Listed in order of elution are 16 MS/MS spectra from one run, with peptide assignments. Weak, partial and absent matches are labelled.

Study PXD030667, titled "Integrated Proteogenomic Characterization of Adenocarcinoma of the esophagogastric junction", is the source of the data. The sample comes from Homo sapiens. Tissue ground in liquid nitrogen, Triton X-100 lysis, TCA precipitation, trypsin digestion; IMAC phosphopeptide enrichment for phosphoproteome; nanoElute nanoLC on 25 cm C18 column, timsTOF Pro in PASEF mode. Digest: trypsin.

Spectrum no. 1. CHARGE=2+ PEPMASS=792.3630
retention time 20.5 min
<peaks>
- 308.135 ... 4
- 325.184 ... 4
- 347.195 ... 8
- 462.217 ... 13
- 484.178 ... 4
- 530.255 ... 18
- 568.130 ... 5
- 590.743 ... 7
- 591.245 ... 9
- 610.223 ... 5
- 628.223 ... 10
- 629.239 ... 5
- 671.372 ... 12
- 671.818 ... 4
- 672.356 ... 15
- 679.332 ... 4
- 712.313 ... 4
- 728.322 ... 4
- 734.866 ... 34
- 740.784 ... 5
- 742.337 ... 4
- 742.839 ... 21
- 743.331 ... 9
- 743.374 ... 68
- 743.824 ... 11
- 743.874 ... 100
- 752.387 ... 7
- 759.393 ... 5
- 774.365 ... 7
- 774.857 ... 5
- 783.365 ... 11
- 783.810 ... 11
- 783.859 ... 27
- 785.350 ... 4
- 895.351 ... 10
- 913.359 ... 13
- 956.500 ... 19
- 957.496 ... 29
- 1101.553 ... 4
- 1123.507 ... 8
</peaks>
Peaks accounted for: y3 +AEK = 347.195 | y6 +PLN = 671.372 | y9 +PTS = 956.500 | y14++ = 728.322 | b4 = 484.178 | b6 +GS = 628.223 | b9 +PTS = 913.359 | b11 +PL = 1123.507 | y14-H3PO4++ = 679.332 | b6-H3PO4 = 530.255 | b6-H2O = 610.223 | b9-H2O = 895.351 | precursor-H3PO4++ = 743.374 | precursor-H2O++ = 783.365 | precursor-NH3++ = 783.859 | internal PLN = 325.184 | precursor-H3PO4++ isotope = 743.874
Candidates, best first:
#1 KSS[+79.9663]TGSPTSPLNAEK	unlikely
#2 KSSTGS[+79.9663]PTSPLNAEK	unlikely
#3 KS[+79.9663]STGSPTSPLNAEK	unlikely
#4 KSST[+79.9663]GSPTSPLNAEK	unlikely
Too few site-determining ions to place the modification firmly.
Source protein: Myosin light chain kinase, smooth muscle (MYLK, Q15746)

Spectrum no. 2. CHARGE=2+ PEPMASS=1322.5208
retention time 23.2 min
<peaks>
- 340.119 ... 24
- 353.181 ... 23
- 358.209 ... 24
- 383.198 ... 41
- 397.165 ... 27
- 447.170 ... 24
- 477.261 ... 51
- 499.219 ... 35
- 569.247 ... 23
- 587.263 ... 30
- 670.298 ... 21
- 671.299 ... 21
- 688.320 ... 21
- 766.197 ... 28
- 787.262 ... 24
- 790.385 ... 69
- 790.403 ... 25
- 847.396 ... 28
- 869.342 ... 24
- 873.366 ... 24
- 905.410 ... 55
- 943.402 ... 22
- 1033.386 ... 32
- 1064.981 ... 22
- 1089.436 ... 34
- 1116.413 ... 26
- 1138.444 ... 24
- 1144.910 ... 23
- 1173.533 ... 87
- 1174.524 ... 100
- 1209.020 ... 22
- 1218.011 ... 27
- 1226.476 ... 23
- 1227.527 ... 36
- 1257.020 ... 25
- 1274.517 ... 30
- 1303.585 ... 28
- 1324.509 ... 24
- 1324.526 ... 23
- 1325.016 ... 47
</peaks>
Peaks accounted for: y4 = 477.261 | y7 +PSE = 790.385 | y8 +D = 905.410 | y11 +PGN = 1173.533 | b5 = 587.263 | b6 +T = 688.320 | y3-H2O = 358.209 | y23-H3PO4++ = 1209.020 | b3-H2O = 353.181 | b5-H2O = 569.247 | b6-H2O = 670.298 | b9-H3PO4 = 943.402 | internal SETE = 447.170
Candidates, best first:
#1 EQLSETEGS[+79.9663]GEDEPGNDPSETTQK	possible
#2 EQLS[+79.9663]ETEGSGEDEPGNDPSETTQK	unlikely
#3 EQLSET[+79.9663]EGSGEDEPGNDPSETTQK	unlikely
Too few site-determining ions to place the modification firmly.
Source protein: Ubiquitin carboxyl-terminal hydrolase 4 (USP4, Q13107)

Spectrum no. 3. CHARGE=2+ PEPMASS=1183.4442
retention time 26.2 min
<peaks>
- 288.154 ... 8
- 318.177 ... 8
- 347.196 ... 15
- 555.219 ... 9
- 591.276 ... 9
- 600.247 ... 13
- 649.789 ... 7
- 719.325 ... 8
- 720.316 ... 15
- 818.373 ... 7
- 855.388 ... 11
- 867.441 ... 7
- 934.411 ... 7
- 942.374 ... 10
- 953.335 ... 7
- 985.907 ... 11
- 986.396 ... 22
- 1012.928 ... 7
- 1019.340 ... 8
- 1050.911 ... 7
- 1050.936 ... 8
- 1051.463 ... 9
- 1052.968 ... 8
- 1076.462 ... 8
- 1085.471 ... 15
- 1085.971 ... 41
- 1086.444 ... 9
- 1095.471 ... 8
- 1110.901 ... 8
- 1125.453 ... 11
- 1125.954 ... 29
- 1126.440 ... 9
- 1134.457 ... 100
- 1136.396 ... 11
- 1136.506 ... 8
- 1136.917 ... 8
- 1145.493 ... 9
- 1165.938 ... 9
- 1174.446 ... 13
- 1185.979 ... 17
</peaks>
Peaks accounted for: y3 +AEK = 347.196 | y6 +EQD = 719.325 | y7 +V = 818.373 | y17++ = 942.374 | y18++ +S = 985.907 | b6-H3PO4 = 600.247 | b9-H2O = 953.335 | precursor-H3PO4++ = 1134.457 | precursor-H2O++ = 1174.446
Candidates, best first:
#1 S[+79.9663]PMSTNSSVHTGS[+79.9663]DVEQDAEK	unlikely
#2 S[+79.9663]PMSTNSS[+79.9663]VHTGSDVEQDAEK	unlikely
#3 S[+79.9663]PMSTNSSVHT[+79.9663]GSDVEQDAEK	unlikely
#4 S[+79.9663]PMSTNS[+79.9663]SVHTGSDVEQDAEK	unlikely
Too few site-determining ions to place the modification firmly.
Source protein: MYND-type zinc finger-containing chromatin reader ZMYND8 (ZMYND8, Q9ULU4)

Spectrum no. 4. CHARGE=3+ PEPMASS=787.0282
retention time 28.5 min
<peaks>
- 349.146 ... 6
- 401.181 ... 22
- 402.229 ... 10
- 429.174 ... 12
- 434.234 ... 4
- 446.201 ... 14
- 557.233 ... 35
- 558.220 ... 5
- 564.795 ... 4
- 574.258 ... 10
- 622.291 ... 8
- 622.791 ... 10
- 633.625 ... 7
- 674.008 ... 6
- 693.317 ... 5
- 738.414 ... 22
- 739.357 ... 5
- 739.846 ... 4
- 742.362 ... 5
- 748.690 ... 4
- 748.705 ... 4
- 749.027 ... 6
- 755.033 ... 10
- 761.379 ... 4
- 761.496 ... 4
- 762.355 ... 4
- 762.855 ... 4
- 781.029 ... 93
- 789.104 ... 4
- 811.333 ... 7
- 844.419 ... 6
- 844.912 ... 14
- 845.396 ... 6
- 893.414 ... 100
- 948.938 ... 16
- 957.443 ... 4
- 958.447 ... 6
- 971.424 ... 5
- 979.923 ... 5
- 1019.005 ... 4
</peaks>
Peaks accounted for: y4 = 402.229 | y8 = 738.414 | y13++ = 622.291 | y15++ +PH = 739.357 | y18++ +PPN = 893.414 | y19++ +Q = 957.443 | b4 = 446.201 | b5 +Q = 574.258 | b15++ = 811.333 | y18-H3PO4++ = 844.419 | y19-NH3++ = 948.938 | b4-NH3 = 429.174 | b5-NH3 = 557.233 | b15-H3PO4++ = 762.355 | precursor-H2O+++ = 781.029 | internal GYQ = 349.146 | y13++ isotope = 622.791 | b15-H3PO4++ isotope = 762.855
Candidates, best first:
#1 QPGYQPPNPHPGPSS[+79.9663]PPAAPASK	likely
#2 QPGYQPPNPHPGPS[+79.9663]SPPAAPASK	unlikely
Too few site-determining ions to place the modification firmly.
Source protein: Ribonuclease P protein subunit p25 (RPP25, Q9BUL9)

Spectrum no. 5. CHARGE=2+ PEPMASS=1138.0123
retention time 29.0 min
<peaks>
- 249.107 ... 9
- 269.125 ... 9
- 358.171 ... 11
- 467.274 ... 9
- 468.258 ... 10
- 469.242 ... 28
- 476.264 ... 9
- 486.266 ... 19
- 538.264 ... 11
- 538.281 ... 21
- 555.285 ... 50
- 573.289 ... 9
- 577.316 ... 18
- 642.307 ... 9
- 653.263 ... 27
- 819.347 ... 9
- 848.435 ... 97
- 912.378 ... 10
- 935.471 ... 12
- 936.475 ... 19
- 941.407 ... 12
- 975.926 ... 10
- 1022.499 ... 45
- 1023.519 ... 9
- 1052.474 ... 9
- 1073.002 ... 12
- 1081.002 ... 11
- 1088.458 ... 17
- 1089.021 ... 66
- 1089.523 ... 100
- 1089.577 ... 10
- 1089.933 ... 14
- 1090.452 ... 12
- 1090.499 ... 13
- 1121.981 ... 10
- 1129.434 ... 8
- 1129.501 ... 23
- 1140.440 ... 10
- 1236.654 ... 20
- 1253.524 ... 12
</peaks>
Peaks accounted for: y4 = 476.264 | y5 +T = 577.316 | y8 +PSS = 848.435 | y9 +S = 935.471 | y10 +S = 1022.499 | b4 = 358.171 | b5 +K = 486.266 | b6 +S[+79.9663] = 653.263 | b10 = 1140.440 | b11 +I = 1253.524 | b5-H2O = 468.258 | b5-NH3 = 469.242 | b6-H3PO4 = 555.285 | b9-H3PO4 = 941.407 | precursor-H3PO4++ = 1089.021 | precursor-NH3++ = 1129.501 | precursor-H3PO4++ isotope = 1089.523
Candidates, best first:
#1 TAANKS[+79.9663]PC[+57.0215]ETISSPSSTLESK	confident
Chemical formula: C89H152N25O40PS | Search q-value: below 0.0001 | Source protein: Protein TANC1 (TANC1, Q9C0D5)

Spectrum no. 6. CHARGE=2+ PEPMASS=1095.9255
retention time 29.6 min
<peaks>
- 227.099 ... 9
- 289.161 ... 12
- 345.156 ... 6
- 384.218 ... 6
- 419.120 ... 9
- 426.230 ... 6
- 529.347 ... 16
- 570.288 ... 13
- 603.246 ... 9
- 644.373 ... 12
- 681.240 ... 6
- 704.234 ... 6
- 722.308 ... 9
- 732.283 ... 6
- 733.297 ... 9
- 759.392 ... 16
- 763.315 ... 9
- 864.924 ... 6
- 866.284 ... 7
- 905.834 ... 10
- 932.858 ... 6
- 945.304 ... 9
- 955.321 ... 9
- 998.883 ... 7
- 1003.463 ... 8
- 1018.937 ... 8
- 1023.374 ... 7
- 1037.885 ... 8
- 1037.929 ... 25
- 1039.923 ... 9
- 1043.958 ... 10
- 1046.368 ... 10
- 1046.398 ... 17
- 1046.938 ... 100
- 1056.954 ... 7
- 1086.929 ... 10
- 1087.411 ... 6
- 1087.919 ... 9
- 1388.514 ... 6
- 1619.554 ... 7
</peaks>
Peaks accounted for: y4 = 529.347 | y5 +D = 644.373 | y6 +D = 759.392 | y8 +DE = 1003.463 | b7 = 763.315 | y17-NH3++ = 1023.374 | precursor-H3PO4++ = 1046.938 | precursor-H2O++ = 1086.929 | precursor-NH3++ = 1087.411 | precursor-NH3++ isotope = 1087.919
Candidates, best first:
#1 KTSSDDES[+79.9663]EEDEDDLLQR	likely

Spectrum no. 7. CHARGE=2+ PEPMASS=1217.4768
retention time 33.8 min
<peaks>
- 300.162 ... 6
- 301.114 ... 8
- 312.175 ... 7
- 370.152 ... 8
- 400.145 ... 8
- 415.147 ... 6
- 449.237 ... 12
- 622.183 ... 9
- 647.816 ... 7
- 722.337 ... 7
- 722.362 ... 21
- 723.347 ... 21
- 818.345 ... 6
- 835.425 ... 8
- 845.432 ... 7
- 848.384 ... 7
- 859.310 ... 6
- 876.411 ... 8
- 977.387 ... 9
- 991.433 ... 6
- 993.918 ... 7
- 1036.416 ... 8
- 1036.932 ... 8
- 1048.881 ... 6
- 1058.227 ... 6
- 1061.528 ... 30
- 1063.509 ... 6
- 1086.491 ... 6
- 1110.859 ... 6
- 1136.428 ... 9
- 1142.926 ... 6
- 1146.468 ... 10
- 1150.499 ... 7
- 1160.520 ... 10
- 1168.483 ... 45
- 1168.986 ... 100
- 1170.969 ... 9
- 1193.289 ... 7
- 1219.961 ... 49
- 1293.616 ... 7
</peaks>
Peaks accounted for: y2 +HR = 312.175 | y3 +H = 449.237 | y5 +SW = 722.337 | y6 +I = 835.425 | y8 +PE = 1061.528 | y15++ = 977.387 | y10-H3PO4 = 1293.616 | y14-H3PO4++ = 848.384 | y17-H3PO4++ = 1036.416 | precursor-H3PO4++ = 1168.483 | precursor-H3PO4++ isotope = 1168.986
Candidates, best first:
#1 TYSEC[+57.0215]EDGTYS[+79.9663]PEISWHHR	probable
Chemical formula: C101H141N28O39PS | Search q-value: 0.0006 | Source protein: Phosphatidylserine synthase 1 (PTDSS1, P48651)

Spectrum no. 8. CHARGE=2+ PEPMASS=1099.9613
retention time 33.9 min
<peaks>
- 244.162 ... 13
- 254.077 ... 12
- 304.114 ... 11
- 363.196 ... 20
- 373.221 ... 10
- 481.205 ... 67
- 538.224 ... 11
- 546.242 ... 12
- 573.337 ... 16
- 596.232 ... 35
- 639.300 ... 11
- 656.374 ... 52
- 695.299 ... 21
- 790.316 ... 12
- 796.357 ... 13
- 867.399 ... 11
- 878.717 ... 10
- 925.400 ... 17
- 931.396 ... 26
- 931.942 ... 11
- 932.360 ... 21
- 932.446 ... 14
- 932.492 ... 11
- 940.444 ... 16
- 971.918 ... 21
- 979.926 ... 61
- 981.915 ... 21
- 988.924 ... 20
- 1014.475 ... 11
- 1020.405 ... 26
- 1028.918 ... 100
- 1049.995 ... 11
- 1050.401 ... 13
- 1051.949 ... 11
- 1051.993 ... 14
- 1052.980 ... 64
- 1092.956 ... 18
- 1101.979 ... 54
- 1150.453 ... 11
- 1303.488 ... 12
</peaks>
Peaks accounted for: y4 = 481.205 | y5 +D = 596.232 | y6 +V = 695.299 | y7 +T = 796.357 | y11 = 1303.488 | y18++ = 1028.918 | y17-H3PO4++ = 931.396 | y18-H3PO4++ = 979.926 | y18-NH3++ = 1020.405 | internal PPPPAL = 573.337
Candidates, best first:
#1 AAPPPPALT[+79.9663]PDS[+79.9663]QTVDSSC[+57.0215]K	probable
Chemical formula: C86H141N23O38P2S | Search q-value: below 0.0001 | Source protein: Splicing factor, arginine/serine-rich 19 (SCAF1, Q9H7N4)

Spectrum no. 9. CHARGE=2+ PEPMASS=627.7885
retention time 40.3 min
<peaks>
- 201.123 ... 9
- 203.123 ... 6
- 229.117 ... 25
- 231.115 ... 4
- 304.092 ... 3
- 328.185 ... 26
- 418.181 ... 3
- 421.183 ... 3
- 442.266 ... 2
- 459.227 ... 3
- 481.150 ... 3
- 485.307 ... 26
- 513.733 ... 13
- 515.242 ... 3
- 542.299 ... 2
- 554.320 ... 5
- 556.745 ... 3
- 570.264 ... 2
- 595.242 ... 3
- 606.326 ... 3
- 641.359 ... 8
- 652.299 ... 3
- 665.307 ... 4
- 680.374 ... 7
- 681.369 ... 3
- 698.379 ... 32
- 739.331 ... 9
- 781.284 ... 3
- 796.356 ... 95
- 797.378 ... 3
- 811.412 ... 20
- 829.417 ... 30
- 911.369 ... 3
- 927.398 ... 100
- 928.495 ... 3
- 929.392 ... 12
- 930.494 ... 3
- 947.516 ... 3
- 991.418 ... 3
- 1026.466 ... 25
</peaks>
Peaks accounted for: y4 = 485.307 | y5 +S[+79.9663] = 652.299 | y6 +S = 739.331 | y7 +G = 796.356 | y8 +M = 927.398 | y9 +V = 1026.466 | y9++ = 513.733 | b2 +DL = 229.117 | b3 +V = 328.185 | b4 +M = 459.227 | y5-H3PO4 = 554.320 | y6-H3PO4 = 641.359 | y7-H3PO4 = 698.379 | y8-H3PO4 = 829.417 | y9-H3PO4 = 928.495 | a2 = 201.123 | internal VM = 231.115
Candidates, best first:
#1 DLVMGSS[+79.9663]PQLK	confident
Chemical formula: C50H88N13O20PS | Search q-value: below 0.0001 | Source protein: Ankyrin repeat domain-containing protein SOWAHC (SOWAHC, Q53LP3)

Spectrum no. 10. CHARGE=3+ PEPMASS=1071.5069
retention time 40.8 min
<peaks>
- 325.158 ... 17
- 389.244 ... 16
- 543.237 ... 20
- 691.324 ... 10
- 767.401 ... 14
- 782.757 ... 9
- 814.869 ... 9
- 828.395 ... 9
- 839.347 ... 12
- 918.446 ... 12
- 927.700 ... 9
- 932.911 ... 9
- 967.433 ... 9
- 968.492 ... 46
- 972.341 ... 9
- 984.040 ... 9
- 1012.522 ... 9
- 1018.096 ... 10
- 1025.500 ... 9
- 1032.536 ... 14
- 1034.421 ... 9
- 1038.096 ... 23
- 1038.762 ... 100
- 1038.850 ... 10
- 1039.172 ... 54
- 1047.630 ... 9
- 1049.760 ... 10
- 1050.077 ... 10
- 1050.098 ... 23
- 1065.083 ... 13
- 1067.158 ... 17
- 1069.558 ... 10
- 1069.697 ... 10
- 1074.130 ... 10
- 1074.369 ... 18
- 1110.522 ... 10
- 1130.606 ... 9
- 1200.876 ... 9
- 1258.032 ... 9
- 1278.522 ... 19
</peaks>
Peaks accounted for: nothing assigned
Candidates, best first: unknown

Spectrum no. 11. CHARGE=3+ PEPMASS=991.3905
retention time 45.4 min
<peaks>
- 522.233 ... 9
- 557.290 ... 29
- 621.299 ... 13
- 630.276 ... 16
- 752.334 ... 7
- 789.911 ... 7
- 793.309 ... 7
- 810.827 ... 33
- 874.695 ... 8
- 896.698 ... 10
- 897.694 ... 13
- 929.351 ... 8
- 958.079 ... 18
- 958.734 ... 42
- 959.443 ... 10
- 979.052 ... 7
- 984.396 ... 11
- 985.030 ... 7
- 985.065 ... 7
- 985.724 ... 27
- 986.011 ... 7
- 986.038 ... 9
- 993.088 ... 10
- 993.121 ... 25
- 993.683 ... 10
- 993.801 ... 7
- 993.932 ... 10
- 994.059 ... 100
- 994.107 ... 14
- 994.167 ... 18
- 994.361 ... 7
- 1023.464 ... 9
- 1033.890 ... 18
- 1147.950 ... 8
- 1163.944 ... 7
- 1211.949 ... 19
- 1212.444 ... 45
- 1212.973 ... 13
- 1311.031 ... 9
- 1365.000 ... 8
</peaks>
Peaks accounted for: y5 = 621.299 | y6 +M = 752.334 | y11++ = 630.276 | y14++ +PPS[+79.9663] = 810.827 | y18++ = 1033.890 | y20++ +DL = 1147.950 | b7 = 793.309 | precursor-H3PO4+++ = 958.734 | precursor-NH3+++ = 985.724
Candidates, best first:
#1 SVS[+79.9663]PVQDLDDDTPPS[+79.9663]PAHSDMPYDAR	possible
#2 S[+79.9663]VSPVQDLDDDTPPS[+79.9663]PAHSDMPYDAR	unlikely
#3 SVS[+79.9663]PVQDLDDDTPPSPAHS[+79.9663]DMPYDAR	unlikely
Too few site-determining ions to place the modification firmly.
Source protein: Forkhead box protein N3 (FOXN3, O00409)

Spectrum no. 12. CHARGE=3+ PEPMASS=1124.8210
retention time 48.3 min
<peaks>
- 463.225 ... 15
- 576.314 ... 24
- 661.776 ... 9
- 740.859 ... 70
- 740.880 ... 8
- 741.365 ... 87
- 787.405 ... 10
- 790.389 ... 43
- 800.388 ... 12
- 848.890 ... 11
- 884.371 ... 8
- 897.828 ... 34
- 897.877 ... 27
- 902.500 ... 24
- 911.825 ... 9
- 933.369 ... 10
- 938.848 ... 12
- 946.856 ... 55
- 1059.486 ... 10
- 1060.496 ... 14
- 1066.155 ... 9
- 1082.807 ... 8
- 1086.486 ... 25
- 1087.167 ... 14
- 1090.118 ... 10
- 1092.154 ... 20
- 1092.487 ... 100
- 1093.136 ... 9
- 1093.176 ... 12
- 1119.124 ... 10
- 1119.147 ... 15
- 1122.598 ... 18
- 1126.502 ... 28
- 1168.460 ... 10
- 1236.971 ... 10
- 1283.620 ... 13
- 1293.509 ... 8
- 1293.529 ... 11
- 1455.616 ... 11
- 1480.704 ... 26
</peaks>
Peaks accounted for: y4 = 463.225 | y5 +L = 576.314 | y8 +LNV = 902.500 | y10 +GY = 1122.598 | y13 +PTC[+57.0215] = 1480.704 | y13++ = 740.859 | y14++ +V = 790.389 | b16++ = 946.856 | b25++ = 1455.616 | b12-H3PO4++ = 661.776 | b16-H3PO4++ = 897.877 | precursor-H3PO4+++ = 1092.154 | precursor-NH3+++ = 1119.147 | y13++ isotope = 741.365
Candidates, best first:
#1 KKPS[+79.9663]TDEQTSS[+79.9663]AEEDVPTC[+57.0215]GYLNVLSNSR	unlikely
#2 KKPS[+79.9663]TDEQTS[+79.9663]SAEEDVPTC[+57.0215]GYLNVLSNSR	unlikely
#3 KKPSTDEQTS[+79.9663]S[+79.9663]AEEDVPTC[+57.0215]GYLNVLSNSR	unlikely
#4 KKPS[+79.9663]TDEQT[+79.9663]SSAEEDVPTC[+57.0215]GYLNVLSNSR	unlikely
Too few site-determining ions to place the modification firmly.

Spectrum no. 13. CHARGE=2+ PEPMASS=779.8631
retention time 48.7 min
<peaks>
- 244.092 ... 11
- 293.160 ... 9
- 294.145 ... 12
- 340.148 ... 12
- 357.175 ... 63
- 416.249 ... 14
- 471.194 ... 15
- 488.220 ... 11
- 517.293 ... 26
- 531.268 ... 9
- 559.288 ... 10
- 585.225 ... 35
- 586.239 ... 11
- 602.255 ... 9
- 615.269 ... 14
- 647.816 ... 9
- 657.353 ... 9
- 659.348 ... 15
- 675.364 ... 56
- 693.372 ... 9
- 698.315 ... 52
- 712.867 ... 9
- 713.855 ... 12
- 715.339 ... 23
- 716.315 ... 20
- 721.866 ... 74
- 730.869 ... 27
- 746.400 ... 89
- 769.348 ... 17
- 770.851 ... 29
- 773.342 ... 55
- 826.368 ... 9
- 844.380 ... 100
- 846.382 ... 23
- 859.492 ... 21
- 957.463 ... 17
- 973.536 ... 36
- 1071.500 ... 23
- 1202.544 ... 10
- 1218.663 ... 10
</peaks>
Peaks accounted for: y5 = 615.269 | y6 +T = 716.315 | y7 +G = 773.342 | y8 +A = 844.380 | y9 +I = 957.463 | y10 +N = 1071.500 | y11 +M = 1202.544 | b2 +QD = 244.092 | b3 +L = 357.175 | b4 +M = 488.220 | b5 +N = 602.255 | b6 +I = 715.339 | y4-H3PO4 = 416.249 | y5-H3PO4 = 517.293 | y7-H3PO4 = 675.364 | y8-H3PO4 = 746.400 | y9-H3PO4 = 859.492 | y10-H3PO4 = 973.536 | b3-NH3 = 340.148 | b4-NH3 = 471.194 | b5-NH3 = 585.225 | b6-NH3 = 698.315 | b7-NH3 = 769.348 | b8-NH3 = 826.368 | precursor-H3PO4++ = 730.869 | precursor-H2O++ = 770.851
Candidates, best first:
#1 QDLMNIAGTTLSS[+79.9663]K	possible
#2 QDLMNIAGTTLS[+79.9663]SK	possible
Too few site-determining ions to place the modification firmly.
Source protein: T-complex protein 1 subunit beta (CCT2, P78371)

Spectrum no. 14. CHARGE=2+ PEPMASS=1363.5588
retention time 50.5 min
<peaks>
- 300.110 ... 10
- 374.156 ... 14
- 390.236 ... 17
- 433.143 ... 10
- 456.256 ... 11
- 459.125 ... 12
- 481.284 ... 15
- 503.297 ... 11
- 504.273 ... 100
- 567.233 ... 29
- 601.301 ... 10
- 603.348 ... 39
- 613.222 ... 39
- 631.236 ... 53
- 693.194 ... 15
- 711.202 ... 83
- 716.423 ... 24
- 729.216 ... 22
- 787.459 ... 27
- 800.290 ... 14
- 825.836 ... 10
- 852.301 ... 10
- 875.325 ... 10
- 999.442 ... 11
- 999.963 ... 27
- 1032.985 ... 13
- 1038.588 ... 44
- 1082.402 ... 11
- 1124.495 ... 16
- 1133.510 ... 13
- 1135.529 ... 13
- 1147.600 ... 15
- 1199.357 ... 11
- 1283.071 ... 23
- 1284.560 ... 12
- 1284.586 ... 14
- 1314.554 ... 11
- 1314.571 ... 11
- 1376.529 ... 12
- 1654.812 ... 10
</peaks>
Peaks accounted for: y4 = 390.236 | y5 +N = 504.273 | y6 +V = 603.348 | y7 +L = 716.423 | y8 +A = 787.459 | y19++ = 999.442 | b6 = 729.216 | b4-H3PO4 = 433.143 | b6-H3PO4 = 631.236 | b6-H2O = 711.202 | b11-H2O = 1199.357 | precursor-H3PO4++ = 1314.571
Candidates, best first:
#1 M[+15.9949]SES[+79.9663]PTPC[+57.0215]SGSSFEETEALVNTAAK	possible
#2 M[+15.9949]S[+79.9663]ESPTPC[+57.0215]SGSSFEETEALVNTAAK	unlikely
#3 M[+15.9949]SESPT[+79.9663]PC[+57.0215]SGSSFEETEALVNTAAK	unlikely
#4 M[+15.9949]SESPTPC[+57.0215]SGSSFEET[+79.9663]EALVNTAAK	unlikely
Too few site-determining ions to place the modification firmly.
Source protein: Transforming acidic coiled-coil-containing protein 2 (TACC2, O95359)

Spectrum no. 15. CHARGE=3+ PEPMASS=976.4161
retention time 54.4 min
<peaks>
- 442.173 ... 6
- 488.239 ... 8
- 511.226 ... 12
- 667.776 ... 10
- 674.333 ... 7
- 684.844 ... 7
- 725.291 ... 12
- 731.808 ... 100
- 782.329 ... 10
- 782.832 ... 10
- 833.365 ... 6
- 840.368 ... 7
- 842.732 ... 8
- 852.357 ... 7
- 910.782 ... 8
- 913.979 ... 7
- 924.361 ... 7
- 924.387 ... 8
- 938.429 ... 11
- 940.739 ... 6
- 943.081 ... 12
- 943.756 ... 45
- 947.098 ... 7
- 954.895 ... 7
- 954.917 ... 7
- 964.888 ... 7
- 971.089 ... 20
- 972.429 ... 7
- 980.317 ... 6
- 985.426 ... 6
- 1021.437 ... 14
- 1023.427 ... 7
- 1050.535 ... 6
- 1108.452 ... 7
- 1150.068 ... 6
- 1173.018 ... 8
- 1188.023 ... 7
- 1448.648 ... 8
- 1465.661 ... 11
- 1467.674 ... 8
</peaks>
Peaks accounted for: y8 = 924.387 | y9 +P = 1021.437 | y9++ = 511.226 | y10 +S = 1108.452 | y13++ +PPC[+57.0215] = 731.808 | y14++ +T = 782.329 | b13 = 1465.661 | b21++ = 1173.018 | b6-H3PO4 = 674.333 | precursor-H3PO4+++ = 943.756 | internal PPC[+57.0215]S = 442.173 | y14++ isotope = 782.832
Candidates, best first:
#1 LS[+79.9663]C[+57.0215]LFAGPHSTLTPPC[+57.0215]SPPEDGLC[+57.0215]PH	possible
#2 LSC[+57.0215]LFAGPHS[+79.9663]TLTPPC[+57.0215]SPPEDGLC[+57.0215]PH	unlikely
#3 LSC[+57.0215]LFAGPHST[+79.9663]LTPPC[+57.0215]SPPEDGLC[+57.0215]PH	unlikely
Too few site-determining ions to place the modification firmly.
Source protein: Sorting nexin-8 (SNX8, Q9Y5X2)

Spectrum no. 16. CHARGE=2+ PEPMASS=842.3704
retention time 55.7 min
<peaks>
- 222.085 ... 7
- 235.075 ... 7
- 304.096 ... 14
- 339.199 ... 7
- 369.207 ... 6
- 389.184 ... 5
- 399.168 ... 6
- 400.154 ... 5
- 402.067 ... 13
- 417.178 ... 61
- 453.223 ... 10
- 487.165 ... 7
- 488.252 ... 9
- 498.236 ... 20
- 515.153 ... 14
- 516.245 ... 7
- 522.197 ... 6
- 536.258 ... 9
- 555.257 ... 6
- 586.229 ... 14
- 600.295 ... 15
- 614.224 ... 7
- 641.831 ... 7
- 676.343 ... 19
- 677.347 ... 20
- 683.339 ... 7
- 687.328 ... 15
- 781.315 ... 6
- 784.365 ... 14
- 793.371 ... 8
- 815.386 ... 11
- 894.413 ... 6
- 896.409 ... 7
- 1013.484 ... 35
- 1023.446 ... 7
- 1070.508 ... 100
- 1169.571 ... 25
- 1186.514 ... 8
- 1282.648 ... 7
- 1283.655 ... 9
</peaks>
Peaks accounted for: y3 +FMR = 453.223 | y4 +F = 600.295 | y5 +S = 687.328 | y6 +Q = 815.386 | y8 +PT = 1013.484 | y9 +G = 1070.508 | y10 +V = 1169.571 | y11 +L = 1282.648 | y11++ = 641.831 | b2 +M[+15.9949]S = 235.075 | b3 +S[+79.9663] = 402.067 | b4 +L = 515.153 | b5 +V = 614.224 | y8-H2O++ = 498.236 | y12-H3PO4++ = 676.343 | b3-H3PO4 = 304.096 | b4-H3PO4 = 417.178 | b5-H3PO4 = 516.245 | a5 = 586.229 | precursor-H3PO4++ = 793.371 | y11 isotope = 1283.655
Candidates, best first:
#1 M[+15.9949]SS[+79.9663]LVGPTQSFFMR	confident
Chemical formula: C70H111N18O24PS2 | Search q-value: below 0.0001 | Source protein: B-lymphocyte antigen CD20 (MS4A1, P11836)